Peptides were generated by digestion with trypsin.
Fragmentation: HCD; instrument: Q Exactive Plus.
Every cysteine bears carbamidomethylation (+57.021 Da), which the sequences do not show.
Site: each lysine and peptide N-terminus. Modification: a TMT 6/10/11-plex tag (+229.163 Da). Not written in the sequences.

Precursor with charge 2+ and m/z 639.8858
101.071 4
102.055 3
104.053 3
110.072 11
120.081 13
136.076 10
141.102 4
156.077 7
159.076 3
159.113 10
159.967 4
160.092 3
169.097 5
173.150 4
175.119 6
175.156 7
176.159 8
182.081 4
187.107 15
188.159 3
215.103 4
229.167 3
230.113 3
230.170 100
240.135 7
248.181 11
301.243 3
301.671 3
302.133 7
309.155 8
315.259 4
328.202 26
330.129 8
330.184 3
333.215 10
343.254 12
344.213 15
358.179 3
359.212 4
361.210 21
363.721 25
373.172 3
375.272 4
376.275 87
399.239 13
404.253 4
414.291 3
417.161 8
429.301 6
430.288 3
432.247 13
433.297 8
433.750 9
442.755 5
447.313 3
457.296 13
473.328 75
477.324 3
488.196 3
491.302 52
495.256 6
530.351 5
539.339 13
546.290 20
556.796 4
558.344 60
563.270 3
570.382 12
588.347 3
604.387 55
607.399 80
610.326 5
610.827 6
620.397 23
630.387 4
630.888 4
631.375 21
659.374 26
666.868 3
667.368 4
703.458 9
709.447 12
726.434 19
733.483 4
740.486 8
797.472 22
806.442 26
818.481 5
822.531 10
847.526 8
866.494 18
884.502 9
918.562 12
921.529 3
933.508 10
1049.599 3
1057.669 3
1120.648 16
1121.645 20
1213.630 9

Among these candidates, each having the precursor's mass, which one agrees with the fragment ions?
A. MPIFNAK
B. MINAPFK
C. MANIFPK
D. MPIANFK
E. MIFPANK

C fits best. b and y ion matches: 4 for A, 6 for B, 11 for C, 3 for D and 3 for E.

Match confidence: 0.99
Annotation: y1 at 376.275; y2 at 473.328; y3 at 620.397; y4 at 733.483; y5 at 847.526; y6 at 918.562; b1 at 361.210; b2 at 432.247; b3 at 546.290; b4 at 659.374; b5 at 806.442; a1 at 333.215; a2 at 404.253; parent-NH3 2+ at 631.375; imm(M) at 104.053; imm(F) at 120.081; whole tag at 230.170
Probably co-isolated: ISQPAASVDDVLDK (3+), giving b2 at 430.288; y2 at 491.302; b3 at 558.344; y3 at 604.387; y4 at 703.458; b5 at 726.434; b6 at 797.472; y5 at 818.481; b7 at 884.502; y6 at 933.508; b10 at 1213.630